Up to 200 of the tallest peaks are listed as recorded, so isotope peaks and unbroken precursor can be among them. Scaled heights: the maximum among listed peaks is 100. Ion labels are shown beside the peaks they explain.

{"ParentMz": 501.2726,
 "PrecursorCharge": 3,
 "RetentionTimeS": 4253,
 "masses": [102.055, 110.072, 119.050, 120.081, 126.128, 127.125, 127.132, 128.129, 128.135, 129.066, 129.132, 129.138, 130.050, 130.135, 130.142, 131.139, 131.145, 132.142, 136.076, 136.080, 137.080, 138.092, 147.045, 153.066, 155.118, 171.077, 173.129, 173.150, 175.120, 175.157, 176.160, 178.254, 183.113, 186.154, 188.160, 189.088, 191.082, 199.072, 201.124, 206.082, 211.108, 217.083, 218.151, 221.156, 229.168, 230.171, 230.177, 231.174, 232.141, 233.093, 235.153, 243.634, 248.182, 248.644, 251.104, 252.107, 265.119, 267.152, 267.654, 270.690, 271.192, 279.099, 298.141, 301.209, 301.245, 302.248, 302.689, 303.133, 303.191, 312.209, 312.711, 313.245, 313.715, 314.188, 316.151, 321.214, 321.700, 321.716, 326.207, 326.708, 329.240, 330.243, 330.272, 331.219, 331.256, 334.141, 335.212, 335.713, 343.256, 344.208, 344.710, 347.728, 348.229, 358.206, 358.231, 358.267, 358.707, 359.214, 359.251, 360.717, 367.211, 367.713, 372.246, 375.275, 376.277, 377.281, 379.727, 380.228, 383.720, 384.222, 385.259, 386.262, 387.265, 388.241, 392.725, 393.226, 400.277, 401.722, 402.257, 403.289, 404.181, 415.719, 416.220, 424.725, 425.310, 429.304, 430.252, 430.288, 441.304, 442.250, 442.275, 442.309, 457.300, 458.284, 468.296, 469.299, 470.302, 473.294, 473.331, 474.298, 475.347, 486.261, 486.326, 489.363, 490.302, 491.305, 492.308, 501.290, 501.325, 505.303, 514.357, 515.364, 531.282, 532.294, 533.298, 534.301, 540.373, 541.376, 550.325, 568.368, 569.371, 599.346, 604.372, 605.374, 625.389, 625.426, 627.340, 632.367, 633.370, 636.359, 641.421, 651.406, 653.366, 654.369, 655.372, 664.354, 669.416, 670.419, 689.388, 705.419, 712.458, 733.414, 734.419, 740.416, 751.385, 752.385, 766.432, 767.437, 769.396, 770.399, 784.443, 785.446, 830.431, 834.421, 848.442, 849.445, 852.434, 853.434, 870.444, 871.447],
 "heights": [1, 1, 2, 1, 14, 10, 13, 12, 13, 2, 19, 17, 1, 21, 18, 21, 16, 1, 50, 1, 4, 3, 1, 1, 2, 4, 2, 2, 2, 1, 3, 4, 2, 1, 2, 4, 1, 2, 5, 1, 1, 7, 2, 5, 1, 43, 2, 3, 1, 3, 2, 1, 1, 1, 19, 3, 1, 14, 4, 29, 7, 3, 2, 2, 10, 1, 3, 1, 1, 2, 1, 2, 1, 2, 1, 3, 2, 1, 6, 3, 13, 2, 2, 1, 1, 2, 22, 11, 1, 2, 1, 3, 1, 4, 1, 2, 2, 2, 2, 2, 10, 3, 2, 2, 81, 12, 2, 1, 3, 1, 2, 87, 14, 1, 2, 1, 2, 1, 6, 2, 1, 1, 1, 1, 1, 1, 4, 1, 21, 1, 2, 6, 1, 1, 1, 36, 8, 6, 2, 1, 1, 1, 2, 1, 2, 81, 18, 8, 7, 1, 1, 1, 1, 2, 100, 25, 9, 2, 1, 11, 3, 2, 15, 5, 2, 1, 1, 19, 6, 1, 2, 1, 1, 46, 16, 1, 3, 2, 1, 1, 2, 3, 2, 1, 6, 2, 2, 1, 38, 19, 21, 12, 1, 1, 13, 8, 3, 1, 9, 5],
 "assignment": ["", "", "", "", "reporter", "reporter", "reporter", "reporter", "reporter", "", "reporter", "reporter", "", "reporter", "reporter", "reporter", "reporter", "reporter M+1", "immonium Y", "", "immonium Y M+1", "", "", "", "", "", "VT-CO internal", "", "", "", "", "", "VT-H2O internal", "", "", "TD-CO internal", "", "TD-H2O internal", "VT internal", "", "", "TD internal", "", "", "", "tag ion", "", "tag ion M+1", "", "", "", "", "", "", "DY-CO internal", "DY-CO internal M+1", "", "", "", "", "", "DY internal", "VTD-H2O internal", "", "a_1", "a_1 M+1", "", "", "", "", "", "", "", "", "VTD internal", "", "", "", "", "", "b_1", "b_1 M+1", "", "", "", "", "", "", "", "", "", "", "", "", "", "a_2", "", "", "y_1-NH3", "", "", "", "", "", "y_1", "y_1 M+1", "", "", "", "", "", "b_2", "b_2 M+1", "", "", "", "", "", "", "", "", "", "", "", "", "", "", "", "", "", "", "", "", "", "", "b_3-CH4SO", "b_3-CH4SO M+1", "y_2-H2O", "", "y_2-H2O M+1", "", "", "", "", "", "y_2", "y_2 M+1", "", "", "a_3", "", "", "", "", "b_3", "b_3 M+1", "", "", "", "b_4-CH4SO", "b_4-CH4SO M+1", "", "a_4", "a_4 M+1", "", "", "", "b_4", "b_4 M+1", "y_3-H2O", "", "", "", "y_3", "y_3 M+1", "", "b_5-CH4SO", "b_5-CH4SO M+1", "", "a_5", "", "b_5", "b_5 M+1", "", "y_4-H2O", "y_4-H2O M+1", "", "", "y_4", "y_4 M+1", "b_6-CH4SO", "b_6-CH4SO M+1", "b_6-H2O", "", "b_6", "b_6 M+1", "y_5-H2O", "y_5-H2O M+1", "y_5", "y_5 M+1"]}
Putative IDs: {"[TMT6plex]-VGM[Oxidation]VTDYDK[TMT6plex]": "99%"}
Modified residues: a TMT 6/10/11-plex tag on the N-terminus, oxidation on M3 and a TMT 6/10/11-plex tag on K9
Chemical formula: C60[13C]8H110N12[15N]2O21S
Explained intensity: 76%
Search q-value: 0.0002
Measured neutral mass: 1500.796 Da
Residues whose order the peaks leave open: none

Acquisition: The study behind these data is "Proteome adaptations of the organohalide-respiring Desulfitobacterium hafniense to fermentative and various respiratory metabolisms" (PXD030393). In terms of species, the sample is from Desulfitobacterium hafniense DCB-2. The peptides result from digestion with trypsin. Recorded with HCD fragmentation (instrument: Orbitrap Fusion Lumos).